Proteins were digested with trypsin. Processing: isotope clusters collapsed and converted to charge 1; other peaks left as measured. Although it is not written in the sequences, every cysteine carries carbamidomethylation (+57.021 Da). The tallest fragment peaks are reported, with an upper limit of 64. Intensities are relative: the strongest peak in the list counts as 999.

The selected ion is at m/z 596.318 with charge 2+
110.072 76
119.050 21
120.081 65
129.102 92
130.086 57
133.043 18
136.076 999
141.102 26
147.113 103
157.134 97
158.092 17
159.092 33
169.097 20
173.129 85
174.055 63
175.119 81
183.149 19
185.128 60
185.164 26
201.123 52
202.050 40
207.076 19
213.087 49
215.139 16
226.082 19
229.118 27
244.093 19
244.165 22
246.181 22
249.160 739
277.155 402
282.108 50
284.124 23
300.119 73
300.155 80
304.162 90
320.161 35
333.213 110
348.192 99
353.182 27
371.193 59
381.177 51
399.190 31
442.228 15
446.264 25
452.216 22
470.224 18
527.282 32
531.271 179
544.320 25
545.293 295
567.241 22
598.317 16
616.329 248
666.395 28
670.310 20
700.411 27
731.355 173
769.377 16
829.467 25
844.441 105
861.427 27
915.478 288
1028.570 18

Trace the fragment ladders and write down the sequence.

A precursor at m/z 596.318 with charge 2+ means a neutral mass of 1190.621 Da.

In the y series, reading runs from the C-terminus and begins at water plus a proton (19.018):
y1 147.113: +128.095 = K
y2 246.181: +99.068 = V
y3 333.213: +87.032 = S
y5 545.293: +212.080 = a gap (could be D + P, in either order)
y6 616.329: +71.036 = A
y7 731.355: +115.026 = D
y8 844.441: +113.086 = L/I
y9 915.478: +71.037 = A
y10 1028.570: +113.092 = L/I
The whole peptide (MH+) lies 163.06 above the last y ion, matching Y

Starting from a proton (1.007), the b series reads from the N-terminus:
b2 277.155: +276.148 = a gap (could be L/I + Y, in either order)
b3 348.192: +71.037 = A

These steps get as far as YLALDA[gap 212.080]SVK, leaving the gaps open. Leu and Ile weigh the same, so both are written L.

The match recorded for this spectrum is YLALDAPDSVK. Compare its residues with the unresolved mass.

PD accounts for the 212.080 gap (calc. 212.080).
The whole peptide comes to 1190.618 Da, against 1190.621 measured.

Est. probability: 0.99
Interpreted peaks: 129.102 y1-H2O; 130.086 y1-NH3; 136.076 Y immonium; 141.102 int. AP-CO; 147.113 y1; 157.134 int. LA-CO; 169.097 int. AP; 185.128 int. LA; 201.123 int. LD-CO; 213.087 int. PD; 229.118 int. LD; 246.181 y2; 249.160 a2; 277.155 b2; 282.108 int. PDS-H2O; 284.124 int. DAP; 300.119 int. PDS; 300.155 y6-NH3^2; 333.213 y3; 348.192 b3; 371.193 int. ALDA; 399.190 int. PDSV; 527.282 y5-H2O; 545.293 y5; 598.317 y6-H2O; 616.329 y6; 731.355 y7; 844.441 y8; 915.478 y9; 1028.570 y10